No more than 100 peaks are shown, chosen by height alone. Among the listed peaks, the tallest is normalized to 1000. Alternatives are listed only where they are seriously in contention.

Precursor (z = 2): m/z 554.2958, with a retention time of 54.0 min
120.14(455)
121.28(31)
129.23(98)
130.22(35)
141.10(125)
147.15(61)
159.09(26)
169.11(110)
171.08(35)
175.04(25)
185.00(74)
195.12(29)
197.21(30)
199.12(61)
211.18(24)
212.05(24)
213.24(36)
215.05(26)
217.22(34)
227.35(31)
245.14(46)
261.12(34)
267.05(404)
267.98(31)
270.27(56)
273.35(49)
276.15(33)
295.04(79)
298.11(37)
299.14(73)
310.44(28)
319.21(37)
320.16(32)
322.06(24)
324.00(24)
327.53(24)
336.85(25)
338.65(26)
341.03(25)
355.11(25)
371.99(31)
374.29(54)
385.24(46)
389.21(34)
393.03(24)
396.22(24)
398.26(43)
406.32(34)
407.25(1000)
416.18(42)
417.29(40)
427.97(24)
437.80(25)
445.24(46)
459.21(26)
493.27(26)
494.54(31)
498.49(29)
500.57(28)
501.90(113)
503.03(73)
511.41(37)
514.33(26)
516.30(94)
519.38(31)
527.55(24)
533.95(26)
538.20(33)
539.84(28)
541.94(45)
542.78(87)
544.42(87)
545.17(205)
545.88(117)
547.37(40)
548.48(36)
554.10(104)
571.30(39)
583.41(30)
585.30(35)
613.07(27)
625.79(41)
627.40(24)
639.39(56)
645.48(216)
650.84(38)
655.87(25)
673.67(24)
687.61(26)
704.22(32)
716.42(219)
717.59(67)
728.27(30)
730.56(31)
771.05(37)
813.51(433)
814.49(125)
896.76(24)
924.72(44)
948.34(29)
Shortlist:
1) FFPAEAAGGLK | 99%
PTMs: none
Calculated monoisotopic mass: 1106.5760 Da
Backbone bonds with an ion: 5 of 10
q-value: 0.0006
Neutral mass: 1106.577 Da
Peak annotations:
407.25  y9^2
813.51  y9
267.05  a2
716.42  y8
645.48  y7
545.17  precursor-18^2
814.49  y9 iso1
129.23  y1-18
516.30  y6
717.59  y8 iso1
147.15  y1
627.40  y7-18

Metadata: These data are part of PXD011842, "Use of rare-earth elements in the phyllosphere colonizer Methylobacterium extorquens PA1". The sample material stems from Methylorubrum extorquens PA1. Experimental condition: strain: PA1; material: bacterial cells; setting: in planta (Arabidopsis thaliana phyllosphere). The proteins underwent trypsin digestion. Spectra were recorded on Orbitrap Fusion using HCD fragmentation. Fragment masses are of low resolution, good to about 0.5 m/z.